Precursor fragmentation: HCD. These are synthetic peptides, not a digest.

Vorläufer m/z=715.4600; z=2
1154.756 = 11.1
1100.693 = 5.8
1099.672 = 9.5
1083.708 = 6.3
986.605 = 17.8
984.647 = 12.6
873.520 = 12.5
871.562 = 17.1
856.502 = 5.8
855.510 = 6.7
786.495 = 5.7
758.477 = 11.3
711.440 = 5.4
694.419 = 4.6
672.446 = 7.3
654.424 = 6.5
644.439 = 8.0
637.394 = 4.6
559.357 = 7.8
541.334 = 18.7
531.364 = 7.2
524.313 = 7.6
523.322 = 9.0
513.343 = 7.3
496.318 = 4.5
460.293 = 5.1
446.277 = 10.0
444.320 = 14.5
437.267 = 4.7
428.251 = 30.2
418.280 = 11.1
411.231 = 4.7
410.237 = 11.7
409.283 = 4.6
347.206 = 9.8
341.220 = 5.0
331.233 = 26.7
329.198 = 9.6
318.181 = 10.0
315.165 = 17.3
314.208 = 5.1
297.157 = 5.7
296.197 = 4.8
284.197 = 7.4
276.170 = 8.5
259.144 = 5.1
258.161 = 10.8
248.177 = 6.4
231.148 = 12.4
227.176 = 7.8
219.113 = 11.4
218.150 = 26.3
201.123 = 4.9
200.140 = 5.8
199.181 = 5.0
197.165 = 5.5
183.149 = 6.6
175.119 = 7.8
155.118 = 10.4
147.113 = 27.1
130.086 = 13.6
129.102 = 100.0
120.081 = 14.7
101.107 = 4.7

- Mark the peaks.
  147.113: y1 +K; 218.150: y2 +A; 331.233: y3 +L; 444.320: y4 +I; 644.439: y6 +SL; 758.477: y7 +N; 871.562: y8 +L; 984.647: y9 +L; 1083.708: y10 +V; 1154.756: y11 +A; 276.170: b2 +KF; 347.206: b3 +A; 446.277: b4 +V; 559.357: b5 +L; 672.446: b6 +L; 786.495: b7 +N; 873.520: b8 +S; 437.267: b8++; 986.605: b9 +L; 1099.672: b10 +I; 129.102: y1-H2O; 130.086: y1-NH3; 200.140: y2-H2O; 201.123: y2-NH3; 314.208: y3-NH3; 258.161: b2-H2O; 259.144: b2-NH3; 329.198: b3-H2O; 654.424: b6-H2O; 855.510: b8-H2O; 856.502: b8-NH3; 428.251: b8-H2O++; 541.334: b10-H2O++; 101.107: a1; 248.177: a2; 418.280: a4; 531.364: a5; 199.181: int. LL-CO; 219.113: int. FA; 227.176: int. LL; 284.197: int. AVL; 297.157: int. LNS-H2O; 315.165: int. LNS; 318.181: int. FAV; 341.220: int. LLN; 120.081: immonium F

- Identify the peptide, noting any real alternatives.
  KFAVLLNSLILAK
Conf.: firm, 99%